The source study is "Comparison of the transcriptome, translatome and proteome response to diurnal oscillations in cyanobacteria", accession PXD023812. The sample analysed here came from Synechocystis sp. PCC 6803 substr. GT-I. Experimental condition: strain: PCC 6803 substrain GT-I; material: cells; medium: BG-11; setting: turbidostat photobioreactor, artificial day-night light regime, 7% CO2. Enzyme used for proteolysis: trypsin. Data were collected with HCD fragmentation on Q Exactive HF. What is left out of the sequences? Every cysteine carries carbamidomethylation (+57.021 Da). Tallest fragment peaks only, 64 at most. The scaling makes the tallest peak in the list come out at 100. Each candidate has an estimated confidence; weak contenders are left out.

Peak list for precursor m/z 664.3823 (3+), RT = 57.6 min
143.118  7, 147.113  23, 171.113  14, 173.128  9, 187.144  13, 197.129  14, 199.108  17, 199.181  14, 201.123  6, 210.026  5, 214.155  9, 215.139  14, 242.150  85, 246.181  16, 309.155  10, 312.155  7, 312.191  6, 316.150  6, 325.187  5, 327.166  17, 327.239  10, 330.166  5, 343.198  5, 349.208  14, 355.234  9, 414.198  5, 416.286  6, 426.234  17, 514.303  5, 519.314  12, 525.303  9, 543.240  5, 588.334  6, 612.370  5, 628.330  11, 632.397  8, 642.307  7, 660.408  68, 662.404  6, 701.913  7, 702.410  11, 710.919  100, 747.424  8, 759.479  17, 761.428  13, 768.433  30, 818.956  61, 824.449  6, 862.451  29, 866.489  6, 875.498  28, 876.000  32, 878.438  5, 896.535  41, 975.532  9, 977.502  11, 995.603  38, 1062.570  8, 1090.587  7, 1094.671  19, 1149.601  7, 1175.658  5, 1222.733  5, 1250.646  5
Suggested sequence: AGILTDPTQVVHVPFGLVK
ID confidence: 99%
Chemical formula: C93H151N23O25
Precursor mass error: -0.0 ppm
Intensity explained: 75%
Cleavages seen: 13 of 18
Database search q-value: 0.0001
Source protein: Arginine--tRNA ligase (argS, Q55486)
Location: 359-377
Neutral mass: 1990.125 Da
Order taken from the database: A1-I3, P7-T8, P14-F15, G16-L17
Fragment assignments:
710.919 → y13++
242.150 → b3
660.408 → y6
818.956 → y15++
896.535 → y8
995.603 → y9
876.000 → y16++ iso1
768.433 → y14++
875.498 → y16++
147.113 → y1
1094.671 → y10
759.479 → y7
199.108 → internal PT
327.166 → internal PTQ
426.234 → internal PTQV
246.181 → y2
215.139 → internal LT
197.129 → internal VP
171.113 → internal GI
187.144 → internal LT-CO
702.410 → y13-NH3++
327.239 → a4
309.155 → internal PTQ-H2O
355.234 → b4
214.155 → a3
525.303 → internal PTQVV
143.118 → internal GI-CO
701.913 → y13-H2O++
312.155 → internal LTD-H2O
416.286 → y4
866.489 → y16-H2O++
514.303 → internal PFGLV
1222.733 → y11
330.166 → internal LTD